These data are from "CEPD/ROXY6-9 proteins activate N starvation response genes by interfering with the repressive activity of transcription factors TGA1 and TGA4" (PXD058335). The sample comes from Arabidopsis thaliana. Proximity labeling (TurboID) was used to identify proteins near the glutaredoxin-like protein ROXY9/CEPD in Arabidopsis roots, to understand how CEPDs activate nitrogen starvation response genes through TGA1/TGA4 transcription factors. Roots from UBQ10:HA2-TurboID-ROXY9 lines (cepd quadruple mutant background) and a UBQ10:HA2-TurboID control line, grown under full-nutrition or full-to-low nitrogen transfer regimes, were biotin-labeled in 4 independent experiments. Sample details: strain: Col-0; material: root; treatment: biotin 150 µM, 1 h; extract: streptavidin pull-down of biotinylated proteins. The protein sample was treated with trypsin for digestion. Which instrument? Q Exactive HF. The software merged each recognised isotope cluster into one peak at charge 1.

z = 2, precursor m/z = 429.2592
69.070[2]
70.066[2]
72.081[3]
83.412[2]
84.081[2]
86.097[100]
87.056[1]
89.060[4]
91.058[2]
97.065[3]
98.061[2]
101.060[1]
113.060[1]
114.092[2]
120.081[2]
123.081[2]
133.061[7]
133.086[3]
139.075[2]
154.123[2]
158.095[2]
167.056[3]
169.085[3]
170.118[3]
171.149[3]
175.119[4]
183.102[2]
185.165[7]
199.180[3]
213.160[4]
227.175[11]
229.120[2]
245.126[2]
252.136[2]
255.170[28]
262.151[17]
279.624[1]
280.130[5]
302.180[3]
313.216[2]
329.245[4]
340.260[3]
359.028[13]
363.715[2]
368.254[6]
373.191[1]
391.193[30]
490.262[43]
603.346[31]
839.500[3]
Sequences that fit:
1. (fo)-LILVESR: 0.85
Intensity explained: 77%; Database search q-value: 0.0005; Order taken from the database: L1-I2
Marked peaks: 72.08 immonium V, 86.10 immonium L/I, 114.09 a1, 158.10 y1-NH3, 175.12 y1, 185.17 internal LV-CO, 213.16 internal LV, 227.18 a2, 229.12 internal VE, 245.13 y2-NH3, 255.17 b2, 262.15 y2, 302.18 y5++, 340.26 a3, 368.25 b3, 391.19 y3, 490.26 y4, 603.35 y5